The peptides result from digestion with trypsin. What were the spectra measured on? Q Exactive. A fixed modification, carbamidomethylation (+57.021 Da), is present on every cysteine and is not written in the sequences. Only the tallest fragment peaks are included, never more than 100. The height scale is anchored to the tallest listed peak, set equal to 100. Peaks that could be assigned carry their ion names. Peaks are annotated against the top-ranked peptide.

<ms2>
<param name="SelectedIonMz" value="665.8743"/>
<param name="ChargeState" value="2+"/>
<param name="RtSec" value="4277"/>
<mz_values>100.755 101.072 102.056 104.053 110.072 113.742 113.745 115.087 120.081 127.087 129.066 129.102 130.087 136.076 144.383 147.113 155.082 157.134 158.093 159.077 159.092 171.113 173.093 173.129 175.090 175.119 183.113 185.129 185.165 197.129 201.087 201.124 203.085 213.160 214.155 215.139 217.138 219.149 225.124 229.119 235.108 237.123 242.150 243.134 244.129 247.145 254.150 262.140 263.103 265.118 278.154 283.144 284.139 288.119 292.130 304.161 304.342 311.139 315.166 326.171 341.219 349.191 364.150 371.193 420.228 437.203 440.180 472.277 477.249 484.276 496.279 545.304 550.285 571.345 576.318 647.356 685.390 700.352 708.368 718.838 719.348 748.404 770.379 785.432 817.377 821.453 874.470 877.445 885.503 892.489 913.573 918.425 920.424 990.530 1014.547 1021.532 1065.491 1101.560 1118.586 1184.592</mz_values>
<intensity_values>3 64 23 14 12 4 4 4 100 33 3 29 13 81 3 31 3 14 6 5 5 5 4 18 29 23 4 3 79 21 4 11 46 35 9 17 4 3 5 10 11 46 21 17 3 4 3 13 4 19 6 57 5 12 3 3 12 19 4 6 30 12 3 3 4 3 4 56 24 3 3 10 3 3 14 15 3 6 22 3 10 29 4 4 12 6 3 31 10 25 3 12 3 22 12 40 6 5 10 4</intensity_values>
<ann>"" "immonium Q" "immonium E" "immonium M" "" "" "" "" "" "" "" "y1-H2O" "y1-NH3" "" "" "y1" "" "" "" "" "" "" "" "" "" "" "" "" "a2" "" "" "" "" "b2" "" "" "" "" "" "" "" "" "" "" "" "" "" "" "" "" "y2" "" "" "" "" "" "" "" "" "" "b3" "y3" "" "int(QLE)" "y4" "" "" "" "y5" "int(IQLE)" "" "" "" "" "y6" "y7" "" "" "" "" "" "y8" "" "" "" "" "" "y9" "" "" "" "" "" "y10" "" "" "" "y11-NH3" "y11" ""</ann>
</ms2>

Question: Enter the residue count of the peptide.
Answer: A total of 13 residues.

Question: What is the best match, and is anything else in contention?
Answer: VIQLETAVGAAMK [0.99]